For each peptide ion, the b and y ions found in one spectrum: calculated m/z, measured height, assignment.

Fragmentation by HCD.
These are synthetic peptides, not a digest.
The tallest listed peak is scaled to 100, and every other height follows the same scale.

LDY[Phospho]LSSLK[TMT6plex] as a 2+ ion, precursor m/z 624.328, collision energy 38
- 663.4238: 100 y4
- 472.1479: 91 b3
- 376.2757: 57 y1
- 576.3918: 46 y3
- 229.1183: 35 b2
- 489.3598: 30 y2
- 776.5079: 27 y5
- 1019.5376: 6 y6
- 585.2320: 3 b4
- 1134.5646: 2 y7

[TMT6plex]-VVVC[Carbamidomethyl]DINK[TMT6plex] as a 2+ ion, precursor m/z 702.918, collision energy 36
- 329.2386: 100 b1
- 428.3070: 79 b2
- 802.4330: 76 b5
- 603.4027: 65 y3
- 1076.5972: 62 y7
- 977.5287: 52 y6
- 878.4603: 48 y5
- 527.3754: 44 b3
- 490.3187: 41 y2
- 376.2757: 32 y1
- 718.4297: 22 y4
- 915.5171: 19 b6
- 1029.5601: 13 b7
- 687.4061: 12 b4

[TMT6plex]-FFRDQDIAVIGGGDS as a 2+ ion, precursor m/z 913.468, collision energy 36
- 611.8245: 100 b8++
- 661.3588: 59 b9++
- 576.3060: 27 b7++
- 1038.5206: 17 b6
- 1222.6418: 13 b8
- 717.9008: 12 b10++
- 392.1412: 10 y5
- 1321.7102: 10 b9
- 221.0768: 9 y2
- 746.4115: 9 b11++
- 795.4351: 8 b4
- 860.9464: 8 b14++
- 505.2253: 7 y6
- 1151.6046: 5 b7
- 377.2386: 4 b1
- 774.9222: 4 b12++
- 335.1198: 3 y4
- 680.4081: 3 b3
- 803.4330: 3 b13++
- 106.0499: 2 y1
- 278.0983: 2 y3
- 524.3070: 2 b2
- 1434.7943: 2 b10
- 604.2937: 1 y7
- 923.4937: 1 b5

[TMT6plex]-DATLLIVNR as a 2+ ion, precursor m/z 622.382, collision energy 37
- 743.4501: 100 b5
- 630.3660: 67 b4
- 899.5673: 52 y8
- 856.5341: 47 b6
- 175.1190: 30 y1
- 517.2819: 24 b3
- 345.1971: 22 b1
- 828.5302: 16 y7
- 955.6025: 12 b7
- 388.2303: 11 y3
- 614.3984: 11 y5
- 416.2343: 9 b2
- 727.4825: 9 y6
- 501.3144: 7 y4
- 289.1619: 6 y2

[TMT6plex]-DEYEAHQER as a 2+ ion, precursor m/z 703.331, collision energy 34
- 175.1190: 100 y1
- 345.1971: 86 b1
- 640.3162: 64 y5
- 1061.4647: 64 y8
- 766.3456: 58 b4
- 932.4221: 58 y7
- 1231.5428: 57 b8
- 974.4417: 44 b6
- 474.2397: 40 b2
- 837.3828: 40 b5
- 487.7245: 37 b6++
- 551.7538: 32 b7++
- 616.2751: 28 b8++

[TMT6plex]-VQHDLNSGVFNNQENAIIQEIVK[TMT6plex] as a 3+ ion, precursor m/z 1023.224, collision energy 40
- 376.2757: 100 y1
- 709.3831: 82 b4
- 475.3441: 74 y2
- 958.6135: 49 y6
- 540.7854: 48 b8++
- 355.1952: 46 b4++
- 457.2972: 44 b2
- 588.4282: 41 y3
- 845.5294: 37 y5
- 1080.5636: 37 b8
- 1179.6320: 37 b9
- 717.4708: 36 y4
- 936.5101: 34 b6
- 468.7587: 30 b6++
- 822.4671: 30 b5
- 329.2386: 26 b1
- 590.3196: 26 b9++
- 594.3561: 25 b3
- 1023.5421: 18 b7
- 411.7372: 14 b5++
- 512.2747: 14 b7++
- 1071.6975: 14 y7
- 1326.7003: 13 b10
- 1440.7433: 9 b11
- 720.8753: 7 b11++
- 777.8967: 7 b12++
- 297.6817: 6 b3++
- 1142.7346: 6 y8
- 1256.7776: 6 y9
- 1554.7863: 4 b12
- 663.8538: 3 b10++
- 841.9260: 3 b13++
- 1385.8202: 3 y10
- 906.4473: 2 b14++
- 963.4688: 2 b15++
- 998.9874: 2 b16++